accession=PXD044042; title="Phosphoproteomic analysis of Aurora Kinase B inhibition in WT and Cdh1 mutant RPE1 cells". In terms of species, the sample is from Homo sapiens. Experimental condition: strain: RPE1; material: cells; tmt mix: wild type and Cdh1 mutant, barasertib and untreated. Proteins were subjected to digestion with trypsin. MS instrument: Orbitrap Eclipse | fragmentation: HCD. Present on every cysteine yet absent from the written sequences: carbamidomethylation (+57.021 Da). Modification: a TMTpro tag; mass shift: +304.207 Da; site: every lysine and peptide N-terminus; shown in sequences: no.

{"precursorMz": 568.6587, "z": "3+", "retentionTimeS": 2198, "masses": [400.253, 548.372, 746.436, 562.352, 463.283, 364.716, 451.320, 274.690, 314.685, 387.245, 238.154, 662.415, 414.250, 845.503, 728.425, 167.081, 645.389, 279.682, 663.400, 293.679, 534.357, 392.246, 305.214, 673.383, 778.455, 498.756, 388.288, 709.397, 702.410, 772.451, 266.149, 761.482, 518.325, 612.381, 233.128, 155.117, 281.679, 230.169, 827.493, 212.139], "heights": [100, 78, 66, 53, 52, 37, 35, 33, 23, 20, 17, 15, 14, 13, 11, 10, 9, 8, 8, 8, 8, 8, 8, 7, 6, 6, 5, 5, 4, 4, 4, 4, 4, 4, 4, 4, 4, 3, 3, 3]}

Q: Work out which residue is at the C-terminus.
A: That is lysine (K).

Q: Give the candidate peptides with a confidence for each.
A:
1. SAVTT(+79.97)VVNPK (confidence 98%)

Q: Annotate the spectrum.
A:
  274.690 y2²⁺
  305.214 cleaved tag
  392.246 b1
  451.320 y1
  463.283 b2
  534.357 a3
  548.372 y2
  562.352 b3
  645.389 b4-H2O
  662.415 y3
  663.400 b4
  746.436 b5-H3PO4
  761.482 y4
  845.503 b6-H3PO4

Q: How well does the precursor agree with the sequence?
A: m/z (calc) = 568.6578; error = +1.6 ppm.

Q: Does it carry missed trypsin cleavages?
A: None were missed.

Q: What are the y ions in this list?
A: y1, y2, y3 and y4.